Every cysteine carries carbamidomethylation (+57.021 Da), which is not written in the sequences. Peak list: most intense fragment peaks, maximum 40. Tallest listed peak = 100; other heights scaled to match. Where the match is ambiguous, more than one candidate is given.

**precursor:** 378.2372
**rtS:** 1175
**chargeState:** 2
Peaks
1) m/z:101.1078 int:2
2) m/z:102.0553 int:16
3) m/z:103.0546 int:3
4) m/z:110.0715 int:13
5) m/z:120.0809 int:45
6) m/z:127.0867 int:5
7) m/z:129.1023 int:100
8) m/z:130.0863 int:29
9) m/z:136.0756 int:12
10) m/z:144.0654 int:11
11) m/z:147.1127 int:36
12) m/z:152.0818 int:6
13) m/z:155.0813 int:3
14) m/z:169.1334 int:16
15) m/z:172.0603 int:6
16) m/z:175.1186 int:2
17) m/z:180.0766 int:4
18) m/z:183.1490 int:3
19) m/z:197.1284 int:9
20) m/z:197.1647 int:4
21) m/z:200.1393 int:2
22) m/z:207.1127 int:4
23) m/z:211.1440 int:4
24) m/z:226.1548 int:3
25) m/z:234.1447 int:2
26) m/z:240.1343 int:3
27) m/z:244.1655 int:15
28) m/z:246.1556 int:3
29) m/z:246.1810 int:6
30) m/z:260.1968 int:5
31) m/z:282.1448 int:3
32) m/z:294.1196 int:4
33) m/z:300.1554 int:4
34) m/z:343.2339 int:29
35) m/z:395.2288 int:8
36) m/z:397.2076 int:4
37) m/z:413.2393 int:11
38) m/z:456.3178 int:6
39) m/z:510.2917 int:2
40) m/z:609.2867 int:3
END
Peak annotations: 101.1078 -> immonium K | 102.0553 -> a(1)+ | 129.1023 -> y(1)-H2O+ | 130.0863 -> y(1)-NH3+ | 147.1127 -> y(1)+ | 226.1548 -> y(2)-H2O+ | 244.1655 -> y(2)+ | 282.1448 -> b(3)-H2O+ | 300.1554 -> b(3)+ | 343.2339 -> y(3)+ | 395.2288 -> b(4)-H2O+ | 413.2393 -> b(4)+ | 456.3178 -> y(4)+
Shortlist:
- EVALVPK - 0.65
Precursor neutral mass: 754.460 Da

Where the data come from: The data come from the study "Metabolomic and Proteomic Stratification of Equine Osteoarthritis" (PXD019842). Source organism: Equus caballus. The sample: material: synovial fluid; extract: ProteoMiner depleted. Digested with trypsin. The spectra were recorded on Q Exactive.